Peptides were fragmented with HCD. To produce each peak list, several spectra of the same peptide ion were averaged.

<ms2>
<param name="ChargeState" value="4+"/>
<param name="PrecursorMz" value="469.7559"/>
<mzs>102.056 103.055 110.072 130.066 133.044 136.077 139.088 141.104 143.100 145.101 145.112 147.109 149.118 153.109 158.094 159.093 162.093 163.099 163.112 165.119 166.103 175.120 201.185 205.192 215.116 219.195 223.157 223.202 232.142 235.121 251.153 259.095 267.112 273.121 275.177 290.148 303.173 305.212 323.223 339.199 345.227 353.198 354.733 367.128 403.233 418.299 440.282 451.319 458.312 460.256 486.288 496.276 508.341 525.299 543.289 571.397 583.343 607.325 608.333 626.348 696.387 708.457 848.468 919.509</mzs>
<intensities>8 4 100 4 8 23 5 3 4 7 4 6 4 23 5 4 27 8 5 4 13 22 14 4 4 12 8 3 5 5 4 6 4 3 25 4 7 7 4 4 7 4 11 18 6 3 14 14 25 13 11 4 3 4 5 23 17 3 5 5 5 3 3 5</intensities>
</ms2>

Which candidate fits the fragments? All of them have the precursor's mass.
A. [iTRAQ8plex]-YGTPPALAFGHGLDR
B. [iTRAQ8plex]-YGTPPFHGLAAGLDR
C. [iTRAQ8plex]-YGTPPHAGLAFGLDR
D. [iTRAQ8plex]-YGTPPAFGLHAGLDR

C fits best. For the b and y ions, the match counts are 6 for A, 6 for B, 10 for C and 6 for D.

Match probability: 99%
Fragment ions: {"110.072": "H immonium", "136.077": "Y immonium", "158.094": "y1-17", "175.120": "y1", "273.121": "y2-17", "290.148": "y2", "305.212": "whole tag", "403.233": "y3", "440.282": "a1", "460.256": "y4", "525.299": "b2", "543.289": "b8^2+", "607.325": "y5", "608.333": "b3-18", "626.348": "b3", "848.468": "y8", "919.509": "y9"}